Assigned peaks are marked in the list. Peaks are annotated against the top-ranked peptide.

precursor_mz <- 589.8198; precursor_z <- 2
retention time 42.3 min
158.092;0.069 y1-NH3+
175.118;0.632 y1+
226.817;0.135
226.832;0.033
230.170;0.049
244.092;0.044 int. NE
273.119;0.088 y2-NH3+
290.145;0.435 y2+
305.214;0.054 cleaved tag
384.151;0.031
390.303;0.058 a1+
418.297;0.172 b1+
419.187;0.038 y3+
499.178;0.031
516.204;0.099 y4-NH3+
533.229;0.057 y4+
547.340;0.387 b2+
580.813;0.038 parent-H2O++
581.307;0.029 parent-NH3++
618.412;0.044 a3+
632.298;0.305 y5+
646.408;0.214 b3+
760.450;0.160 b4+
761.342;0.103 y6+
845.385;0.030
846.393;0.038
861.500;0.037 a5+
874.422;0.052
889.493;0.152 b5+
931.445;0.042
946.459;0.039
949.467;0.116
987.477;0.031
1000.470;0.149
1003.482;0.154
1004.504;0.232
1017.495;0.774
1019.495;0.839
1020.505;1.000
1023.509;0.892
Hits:
1. [TMTpro]-LEVNEDR (confidence 99%)
Elemental formula: C43[13C]7H84N12[15N]2O18; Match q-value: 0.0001; Measured neutral mass: 1177.625 Da; Order not fixed by the main ion series: none

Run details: The digestion used trypsin. What were the spectra measured on? Orbitrap Fusion Lumos.